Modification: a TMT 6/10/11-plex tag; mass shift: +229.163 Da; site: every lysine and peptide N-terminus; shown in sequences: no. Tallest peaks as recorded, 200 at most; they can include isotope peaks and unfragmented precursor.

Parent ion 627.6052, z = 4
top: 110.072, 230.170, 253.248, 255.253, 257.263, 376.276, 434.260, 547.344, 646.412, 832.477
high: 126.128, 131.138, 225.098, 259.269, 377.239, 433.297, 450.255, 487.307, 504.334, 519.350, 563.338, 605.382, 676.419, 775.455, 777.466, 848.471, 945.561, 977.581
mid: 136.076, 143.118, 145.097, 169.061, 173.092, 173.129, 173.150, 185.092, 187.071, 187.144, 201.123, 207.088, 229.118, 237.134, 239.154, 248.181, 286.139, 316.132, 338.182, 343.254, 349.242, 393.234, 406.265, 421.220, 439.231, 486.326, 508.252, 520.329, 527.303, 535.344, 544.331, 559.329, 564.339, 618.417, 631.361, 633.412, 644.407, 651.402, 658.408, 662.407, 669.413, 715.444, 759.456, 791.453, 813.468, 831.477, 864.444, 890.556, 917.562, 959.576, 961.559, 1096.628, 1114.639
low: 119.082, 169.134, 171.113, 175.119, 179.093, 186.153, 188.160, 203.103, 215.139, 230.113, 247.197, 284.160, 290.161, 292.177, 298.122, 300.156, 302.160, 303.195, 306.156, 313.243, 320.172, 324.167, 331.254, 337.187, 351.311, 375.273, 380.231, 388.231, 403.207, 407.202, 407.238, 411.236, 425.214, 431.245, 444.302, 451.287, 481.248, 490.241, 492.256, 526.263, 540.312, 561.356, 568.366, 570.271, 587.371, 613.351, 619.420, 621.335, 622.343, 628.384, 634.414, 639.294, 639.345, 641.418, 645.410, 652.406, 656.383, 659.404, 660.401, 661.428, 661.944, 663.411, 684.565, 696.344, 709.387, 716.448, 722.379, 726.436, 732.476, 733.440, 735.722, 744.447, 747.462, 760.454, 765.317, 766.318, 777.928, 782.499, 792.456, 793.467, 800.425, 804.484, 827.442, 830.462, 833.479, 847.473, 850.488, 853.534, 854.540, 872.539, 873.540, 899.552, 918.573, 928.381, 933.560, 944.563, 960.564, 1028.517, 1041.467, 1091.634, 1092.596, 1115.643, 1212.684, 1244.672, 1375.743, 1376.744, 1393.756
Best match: FGIVEGLM[Oxidation]STIHSITATQK (confidence 80%); FGIVEGLM[Oxidation]TTVHSITATQK (confidence 5%)
Precursor neutral mass: 2506.392 Da
Peak identities under the best match: 547.344 (b_3) | 376.276 (y_1) | 832.477 (b_6) | 230.170 (intact tag) | 110.072 (immonium H) | 434.260 (b_2) | 646.412 (b_4) | 504.334 (y_2) | 605.382 (y_3) | 519.350 (a_3) | 777.466 (y_5) | 487.307 (y_2-NH3) | 775.455 (b_5) | 126.128 (tag reporter) | 945.561 (b_7) | 676.419 (y_4) | 977.581 (y_7) | 225.098 (HS internal) | 131.138 (tag reporter) | 377.239 (b_1) | 1114.639 (y_8) | 890.556 (y_6) | 486.326 (y_2-H2O) | 187.144 (TI-CO internal) | 759.456 (y_5-H2O) | 1096.628 (y_8-H2O) | 143.118 (GI-CO internal) | 917.562 (a_7) | 338.182 (IHS internal) | 658.408 (y_4-H2O) | 618.417 (a_4) | 173.129 (SI-CO internal) | 201.123 (SI internal) | 229.118 (VE internal) | 959.576 (y_7-H2O) | 439.231 (STIH internal) | 187.071 (EG internal) | 207.088 (HS-H2O internal) | 173.092 (TA internal) | 169.061 (EG-H2O internal) | 349.242 (a_1) | 145.097 (TA-CO internal) | 286.139 (VEG internal) | 406.265 (a_2) | 215.139 (TI internal) | 872.539 (y_6-H2O) | 621.335 (y_15+++) | 747.462 (a_5) | 960.564 (y_7-NH3) | 1375.743 (b_11-H2O) | 587.371 (y_3-H2O) | 171.113 (GI internal) | 303.195 (y_3++) | 300.156 (EGL internal) | 320.172 (IHS-H2O internal) | 230.113 (TQ internal) | 1092.596 (b_8) | 1393.756 (b_11) | 800.425 (b_13-H2O++) | 380.231 (y_5-H2O++) | 833.479 (b_6 M+1) | 656.383 (y_10-NH3++) | 804.484 (a_6) | 760.454 (y_5-H2O M+1) | 873.540 (y_6-H2O M+1) | 1115.643 (y_8 M+1) | 619.420 (a_4 M+1) | 918.573 (a_7 M+1) | 1376.744 (b_11-H2O M+1)

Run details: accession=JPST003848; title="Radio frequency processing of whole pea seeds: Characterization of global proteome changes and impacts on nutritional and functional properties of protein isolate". The specimen is from Lathyrus oleraceus subsp. oleraceus. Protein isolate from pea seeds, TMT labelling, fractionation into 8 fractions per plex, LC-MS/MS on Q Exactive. Experimental condition: material: seed protein isolate. The sample was digested using trypsin. For these measurements the instrument was Q Exactive.